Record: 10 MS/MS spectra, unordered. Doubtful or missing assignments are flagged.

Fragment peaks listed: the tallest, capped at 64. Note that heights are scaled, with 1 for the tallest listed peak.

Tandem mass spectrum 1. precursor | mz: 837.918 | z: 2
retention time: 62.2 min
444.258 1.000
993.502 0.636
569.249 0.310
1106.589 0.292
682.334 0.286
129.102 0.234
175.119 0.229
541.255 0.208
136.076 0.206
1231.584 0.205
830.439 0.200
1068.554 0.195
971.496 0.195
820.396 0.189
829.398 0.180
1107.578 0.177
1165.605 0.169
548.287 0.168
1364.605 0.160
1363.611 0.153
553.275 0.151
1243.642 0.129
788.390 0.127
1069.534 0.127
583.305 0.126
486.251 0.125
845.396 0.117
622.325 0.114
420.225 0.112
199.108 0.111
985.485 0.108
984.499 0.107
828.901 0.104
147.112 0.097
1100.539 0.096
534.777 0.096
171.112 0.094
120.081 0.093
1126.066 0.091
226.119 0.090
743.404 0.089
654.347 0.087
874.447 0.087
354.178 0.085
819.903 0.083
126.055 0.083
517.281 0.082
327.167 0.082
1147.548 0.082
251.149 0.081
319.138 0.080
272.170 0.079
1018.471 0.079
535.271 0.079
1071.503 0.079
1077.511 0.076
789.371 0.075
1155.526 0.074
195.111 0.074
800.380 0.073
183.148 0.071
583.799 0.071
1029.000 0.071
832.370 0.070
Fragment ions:
175.119: y1+ +R
444.258: y4+ +PTA
743.404: y7+ +ALD
830.439: y8+ +S
993.502: y9+ +Y
1106.589: y10+ +I
1243.642: y11+ +H
622.325: y11++
788.390: y14++ +SC(pam)A
569.249: b5+
682.334: b6+ +I
845.396: b7+ +Y
1231.584: b11+
541.255: a5+
828.901: precursor-H2O++
829.398: precursor-NH3++
171.112: PT-CO internal
199.108: PT internal
251.149: HI internal
136.076: imm. Y
Leading candidate: VSC(pam)AHIYSALDPTAR 70%

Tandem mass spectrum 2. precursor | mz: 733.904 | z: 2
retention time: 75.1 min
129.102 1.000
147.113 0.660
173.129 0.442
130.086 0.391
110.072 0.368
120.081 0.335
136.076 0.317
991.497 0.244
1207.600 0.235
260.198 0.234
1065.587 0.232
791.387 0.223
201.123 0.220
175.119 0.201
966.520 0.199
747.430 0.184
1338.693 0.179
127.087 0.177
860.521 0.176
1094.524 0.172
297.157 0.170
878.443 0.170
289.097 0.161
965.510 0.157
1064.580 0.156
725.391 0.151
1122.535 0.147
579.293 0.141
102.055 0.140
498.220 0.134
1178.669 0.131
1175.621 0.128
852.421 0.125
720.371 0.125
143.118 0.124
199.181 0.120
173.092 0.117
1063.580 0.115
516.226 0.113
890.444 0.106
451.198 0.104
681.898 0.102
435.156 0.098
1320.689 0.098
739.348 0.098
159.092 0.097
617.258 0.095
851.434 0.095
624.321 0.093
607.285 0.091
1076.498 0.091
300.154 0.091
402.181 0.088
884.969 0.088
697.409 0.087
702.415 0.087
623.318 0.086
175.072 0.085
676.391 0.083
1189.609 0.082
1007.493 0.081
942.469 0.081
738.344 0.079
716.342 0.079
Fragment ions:
147.113: y1+ +K
260.198: y2+ +I
676.391: y6+
747.430: y7+ +A
860.521: y8+ +L
1175.621: y11+ +D(-h2o)AF
1338.693: y12+ +Y
607.285: b5+
720.371: b6+ +L
878.443: b8+ +AS
1007.493: b9+ +E
1094.524: b10+ +S
1207.600: b11+ +L
1320.689: b12+ +I
129.102: y1-H2O+
130.086: y1-NH3+
1076.498: b10-H2O+
1189.609: b11-H2O+
579.293: a5+
725.391: precursor-NH3++
102.055: imm. E
120.081: imm. F
136.076: imm. Y
Leading candidate: KYD(-h2o)AFLASESLIK 85%

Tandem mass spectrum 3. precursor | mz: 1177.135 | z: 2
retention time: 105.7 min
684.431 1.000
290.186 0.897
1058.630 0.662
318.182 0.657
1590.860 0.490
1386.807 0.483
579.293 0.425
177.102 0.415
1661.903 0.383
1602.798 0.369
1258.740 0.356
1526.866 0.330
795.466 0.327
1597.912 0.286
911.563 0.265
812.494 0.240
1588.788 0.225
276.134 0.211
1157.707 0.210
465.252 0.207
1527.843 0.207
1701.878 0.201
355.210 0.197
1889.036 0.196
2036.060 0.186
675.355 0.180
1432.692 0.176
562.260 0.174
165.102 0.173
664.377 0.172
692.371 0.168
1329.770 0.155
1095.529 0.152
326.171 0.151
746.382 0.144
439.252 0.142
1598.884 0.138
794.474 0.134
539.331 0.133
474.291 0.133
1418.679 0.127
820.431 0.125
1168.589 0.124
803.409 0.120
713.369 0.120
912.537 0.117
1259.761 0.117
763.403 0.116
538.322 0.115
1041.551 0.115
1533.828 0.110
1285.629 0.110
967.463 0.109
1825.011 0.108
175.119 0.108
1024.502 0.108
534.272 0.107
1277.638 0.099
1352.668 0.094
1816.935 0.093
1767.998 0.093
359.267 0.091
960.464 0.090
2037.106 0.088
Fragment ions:
359.267: y3+ +LVK
474.291: y4+ +D
684.431: y6+ +PL
812.494: y7+ +Q
911.563: y8+ +V
1058.630: y9+ +F
1157.707: y10+ +V
1258.740: y11+ +T
1329.770: y12+ +A
1386.807: y13+ +G
1533.828: y14+ +M(ox)
1590.860: y15+ +G
1661.903: y16+ +A
1889.036: y19+ +GGL
2036.060: y20+ +F
318.182: b2+ +(cam)-FL
465.252: b3+ +F
579.293: b5+ +GG
692.371: b6+ +L
763.403: b7+ +A
820.431: b8+ +G
967.463: b9+ +M(ox)
1024.502: b10+ +G
1095.529: b11+ +A
794.474: y7-H2O+
795.466: y7-NH3+
1526.866: y15-CH4SO+
1767.998: y18-CH4SO+
1277.638: b13-H2O+
177.102: a1+
290.186: a2+
326.171: PLD internal
538.322: PLDLV internal
Leading candidate: (cam)-FLFGGLAGM(ox)GATVFVQPLDLVK 65%

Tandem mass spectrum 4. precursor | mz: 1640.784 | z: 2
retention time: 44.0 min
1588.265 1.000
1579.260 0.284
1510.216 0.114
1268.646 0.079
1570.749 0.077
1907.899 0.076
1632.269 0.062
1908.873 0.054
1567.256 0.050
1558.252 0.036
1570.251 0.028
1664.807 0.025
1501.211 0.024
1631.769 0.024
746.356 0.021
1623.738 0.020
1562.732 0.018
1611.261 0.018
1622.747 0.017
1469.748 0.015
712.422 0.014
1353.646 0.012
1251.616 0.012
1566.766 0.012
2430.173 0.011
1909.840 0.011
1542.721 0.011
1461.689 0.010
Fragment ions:
712.422: y6+
1268.646: y12+
1562.732: y29++
746.356: b6+
1353.646: b12+
1251.616: y12-NH3+
1623.738: b14-NH3+
1631.769: precursor-H2O++
1632.269: precursor-NH3++
Leading candidate: RPQYSNPPVQGEVM(cam)EGADNQGAGEQGRPVR 15%; alternatively RPQYSNPPVQGEVME(cam)GADNQGAGEQGRPVR 10%; alternatively RPQYSNPPVQGEVMEGAD(cam)NQGAGEQGRPVR 5%; alternatively RPQYSNPPVQGE(cam)VMEGADNQGAGEQGRPVR 5%
Same sequence; the site is what is uncertain.

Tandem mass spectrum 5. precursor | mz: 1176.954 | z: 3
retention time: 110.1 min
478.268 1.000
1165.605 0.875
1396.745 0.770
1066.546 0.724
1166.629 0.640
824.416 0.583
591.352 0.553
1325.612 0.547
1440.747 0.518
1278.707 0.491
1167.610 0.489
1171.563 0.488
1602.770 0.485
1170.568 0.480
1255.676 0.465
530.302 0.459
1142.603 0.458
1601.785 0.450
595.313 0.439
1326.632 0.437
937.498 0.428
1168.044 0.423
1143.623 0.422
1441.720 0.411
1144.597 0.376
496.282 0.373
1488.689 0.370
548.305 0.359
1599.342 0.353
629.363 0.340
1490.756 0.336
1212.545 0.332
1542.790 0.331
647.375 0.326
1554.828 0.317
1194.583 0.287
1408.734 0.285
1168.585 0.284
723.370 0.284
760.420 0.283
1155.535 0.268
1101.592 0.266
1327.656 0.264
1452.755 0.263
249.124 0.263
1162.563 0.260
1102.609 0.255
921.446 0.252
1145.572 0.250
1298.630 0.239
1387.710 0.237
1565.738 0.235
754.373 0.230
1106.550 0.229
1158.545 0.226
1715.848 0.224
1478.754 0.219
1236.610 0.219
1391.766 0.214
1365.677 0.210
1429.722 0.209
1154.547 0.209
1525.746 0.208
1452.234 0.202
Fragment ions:
595.313: y5+
723.370: y6+ +Q
824.416: y7+ +T
937.498: y8+ +L
1066.546: y9+ +E
1165.605: y10+ +V
1278.707: y11+ +L
1391.766: y12+ +L
1554.828: y13+ +Y
249.124: b2+ +TF
548.305: b5+ +VSL
647.375: b6+ +V
1601.785: b16+
760.420: y7-CH4SO+
530.302: b5-H2O+
629.363: b6-H2O+
Leading candidate: TFVSLVPTSAHTGDGMGSLIYLLVELTQTM(ox)LSK with an M+3 precursor 90%

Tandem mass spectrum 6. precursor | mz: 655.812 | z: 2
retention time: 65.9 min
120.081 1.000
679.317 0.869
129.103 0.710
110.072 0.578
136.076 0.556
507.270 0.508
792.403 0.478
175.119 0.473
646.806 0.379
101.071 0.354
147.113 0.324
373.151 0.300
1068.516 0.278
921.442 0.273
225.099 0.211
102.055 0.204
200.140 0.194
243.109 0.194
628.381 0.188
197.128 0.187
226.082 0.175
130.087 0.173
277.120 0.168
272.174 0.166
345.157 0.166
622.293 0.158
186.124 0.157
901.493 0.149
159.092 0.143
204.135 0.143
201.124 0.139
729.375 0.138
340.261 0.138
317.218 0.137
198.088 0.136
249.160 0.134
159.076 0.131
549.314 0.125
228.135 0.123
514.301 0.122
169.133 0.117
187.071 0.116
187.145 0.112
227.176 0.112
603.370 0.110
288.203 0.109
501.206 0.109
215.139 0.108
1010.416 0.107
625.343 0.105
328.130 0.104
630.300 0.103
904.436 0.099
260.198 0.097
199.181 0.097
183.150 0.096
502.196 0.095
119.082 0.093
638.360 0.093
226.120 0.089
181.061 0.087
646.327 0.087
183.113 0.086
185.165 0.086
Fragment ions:
175.119: y1+ +R
507.270: y4+ +NFA
622.293: y5+ +N(deam)
679.317: y6+ +G
792.403: y7+ +I
921.442: y8+ +E
1068.516: y9+ +F
243.109: b2+ +QN
225.099: b2-H2O+
226.082: b2-NH3+
373.151: b3-NH3+
501.206: b4-H2O+
502.196: b4-NH3+
101.071: a1+
646.806: precursor-H2O++
277.120: FE internal
102.055: imm. E
120.081: imm. F
Leading candidate: QNFEIGN(deam)NFAR 98%

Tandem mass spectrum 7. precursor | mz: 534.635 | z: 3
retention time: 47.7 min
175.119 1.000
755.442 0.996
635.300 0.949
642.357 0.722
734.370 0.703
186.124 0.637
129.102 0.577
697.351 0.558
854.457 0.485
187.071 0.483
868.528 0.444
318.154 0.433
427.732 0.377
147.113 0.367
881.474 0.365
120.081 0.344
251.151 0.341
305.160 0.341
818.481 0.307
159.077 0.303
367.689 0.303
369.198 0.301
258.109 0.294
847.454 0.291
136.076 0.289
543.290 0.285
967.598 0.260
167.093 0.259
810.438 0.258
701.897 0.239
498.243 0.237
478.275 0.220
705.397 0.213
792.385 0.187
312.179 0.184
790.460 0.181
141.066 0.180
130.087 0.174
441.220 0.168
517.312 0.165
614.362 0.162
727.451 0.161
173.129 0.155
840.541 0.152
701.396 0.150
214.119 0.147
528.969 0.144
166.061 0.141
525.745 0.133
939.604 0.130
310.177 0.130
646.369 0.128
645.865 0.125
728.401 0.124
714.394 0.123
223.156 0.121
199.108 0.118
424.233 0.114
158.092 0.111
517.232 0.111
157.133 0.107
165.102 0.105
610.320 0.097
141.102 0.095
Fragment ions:
175.119: y1+ +R
312.179: y2+ +H
441.220: y3+ +E
635.300: y4+ +H(cam)
318.154: y4++
734.370: y5+ +V
367.689: y5++
847.454: y6+ +I
424.233: y6++
543.290: b5+
642.357: b6+ +V
755.442: b7+ +L
868.528: b8+ +I
967.598: b9+ +V
645.865: b11++ +H(cam)E
714.394: b12++ +H
158.092: y1-NH3+
614.362: a6+
727.451: a7+
939.604: a9+
159.077: EG-CO internal
187.071: EG internal
646.369: b11++ M+1
Leading candidate: RTVEGVLIVH(cam)EHR 40%; alternatively RTVEGVLIVHE(cam)HR 25%; alternatively RTVEGVLIVHEH(cam)R 10%
Same sequence; the site is what is uncertain.

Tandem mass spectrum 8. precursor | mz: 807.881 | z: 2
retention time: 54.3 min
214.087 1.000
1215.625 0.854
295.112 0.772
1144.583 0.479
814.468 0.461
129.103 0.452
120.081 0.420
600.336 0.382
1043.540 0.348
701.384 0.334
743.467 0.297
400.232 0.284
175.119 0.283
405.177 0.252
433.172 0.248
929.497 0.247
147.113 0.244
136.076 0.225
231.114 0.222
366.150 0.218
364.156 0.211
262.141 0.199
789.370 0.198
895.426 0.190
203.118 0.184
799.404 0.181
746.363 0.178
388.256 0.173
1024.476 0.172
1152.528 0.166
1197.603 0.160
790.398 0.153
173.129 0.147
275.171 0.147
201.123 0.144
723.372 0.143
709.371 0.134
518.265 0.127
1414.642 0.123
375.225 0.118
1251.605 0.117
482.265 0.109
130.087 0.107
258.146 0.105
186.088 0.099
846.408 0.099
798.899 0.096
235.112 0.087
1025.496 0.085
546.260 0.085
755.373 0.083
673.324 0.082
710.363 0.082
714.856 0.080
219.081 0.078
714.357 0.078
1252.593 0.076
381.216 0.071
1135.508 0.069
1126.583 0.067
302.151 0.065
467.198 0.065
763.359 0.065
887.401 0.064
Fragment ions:
175.119: y1+ +R
895.426: y8+
1024.476: y9+ +E
1152.528: y10+ +Q
1251.605: y11+ +V
1414.642: y12+ +M(diox)
201.123: b2+ +TV
364.156: b3+ +M(diox)
1135.508: y10-NH3+
173.129: a2+
136.076: imm. Y
Leading candidate: TVM(diox)VQEGNVESAYR 40%

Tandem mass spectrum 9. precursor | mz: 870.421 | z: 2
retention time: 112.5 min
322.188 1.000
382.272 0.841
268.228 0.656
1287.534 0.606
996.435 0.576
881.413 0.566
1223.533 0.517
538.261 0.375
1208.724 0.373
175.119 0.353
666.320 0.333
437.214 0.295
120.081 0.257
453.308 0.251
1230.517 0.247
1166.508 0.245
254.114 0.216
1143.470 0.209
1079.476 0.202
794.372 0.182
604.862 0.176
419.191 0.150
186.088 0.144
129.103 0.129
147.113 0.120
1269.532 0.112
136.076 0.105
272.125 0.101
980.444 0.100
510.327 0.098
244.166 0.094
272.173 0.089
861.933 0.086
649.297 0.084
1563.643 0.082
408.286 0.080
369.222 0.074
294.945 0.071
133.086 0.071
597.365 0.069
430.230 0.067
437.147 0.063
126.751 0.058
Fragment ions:
175.119: y1+ +R
322.188: y2+ +F
437.214: y3+ +D
538.261: y4+ +T
666.320: y5+ +Q
794.372: y6+ +Q
881.413: y7+ +S
996.435: y8+ +D
1143.470: y9+ +M(ox)
1230.517: y10+ +S
1287.534: y11+ +G
268.228: b1+ +(myr)-G
382.272: b2+ +N
453.308: b3+ +A
510.327: b4+ +G
597.365: b5+ +S
649.297: y5-NH3+
1079.476: y9-CH4SO+
1166.508: y10-CH4SO+
1223.533: y11-CH4SO+
1269.532: y11-H2O+
186.088: NA internal
120.081: imm. F
Leading candidate: (myr)-GNAGSM(ox)DSQQTDFR 90%

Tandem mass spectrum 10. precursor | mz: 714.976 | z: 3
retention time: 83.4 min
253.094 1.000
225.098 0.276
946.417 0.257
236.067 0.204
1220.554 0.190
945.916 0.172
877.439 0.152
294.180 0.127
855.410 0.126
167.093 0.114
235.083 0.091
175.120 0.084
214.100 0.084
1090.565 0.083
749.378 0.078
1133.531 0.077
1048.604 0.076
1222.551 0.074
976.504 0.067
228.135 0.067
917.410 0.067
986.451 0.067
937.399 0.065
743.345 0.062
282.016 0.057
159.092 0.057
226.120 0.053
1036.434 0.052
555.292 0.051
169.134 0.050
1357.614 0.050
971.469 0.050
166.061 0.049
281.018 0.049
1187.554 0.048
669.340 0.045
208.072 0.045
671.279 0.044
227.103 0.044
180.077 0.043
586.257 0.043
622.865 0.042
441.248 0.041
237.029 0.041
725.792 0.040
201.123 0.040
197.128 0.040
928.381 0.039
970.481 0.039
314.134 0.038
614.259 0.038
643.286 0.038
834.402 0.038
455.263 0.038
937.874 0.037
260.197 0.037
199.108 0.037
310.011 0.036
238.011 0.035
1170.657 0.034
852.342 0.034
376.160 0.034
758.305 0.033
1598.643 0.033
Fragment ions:
294.180: y2+ +FK
441.248: y3+ +F
555.292: y4+ +N
669.340: y5+ +N
855.410: y6+ +W
986.451: y7+ +M
1133.531: y8+ +F
1220.554: y9+ +S
1357.614: y10+ +H
945.916: y14++
253.094: b2+ +DH
937.399: y14-NH3++
235.083: b2-H2O+
225.098: a2+
376.160: NNF internal
671.279: PE(cam)SYH internal
758.305: PE(cam)SYHS internal
159.092: imm. W
946.417: y14++ M+1
Leading candidate: DHPE(cam)SYHSFMWNNFFK 60%; alternatively DHPESYH(cam)SFMWNNFFK 10%
Same sequence; the site is what is uncertain.

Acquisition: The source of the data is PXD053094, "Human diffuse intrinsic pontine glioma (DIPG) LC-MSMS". Organism of origin: Homo sapiens. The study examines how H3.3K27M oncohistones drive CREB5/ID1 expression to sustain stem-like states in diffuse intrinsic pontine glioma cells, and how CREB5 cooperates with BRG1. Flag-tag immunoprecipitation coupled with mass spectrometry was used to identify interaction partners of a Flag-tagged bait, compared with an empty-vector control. Sample conditions: material: anti-Flag immunoprecipitate from whole-cell lysate; extract: Flag affinity pull-down, SDS-PAGE gel bands. Digestion: trypsin. Instrument = Q Exactive HF; fragmentation = HCD.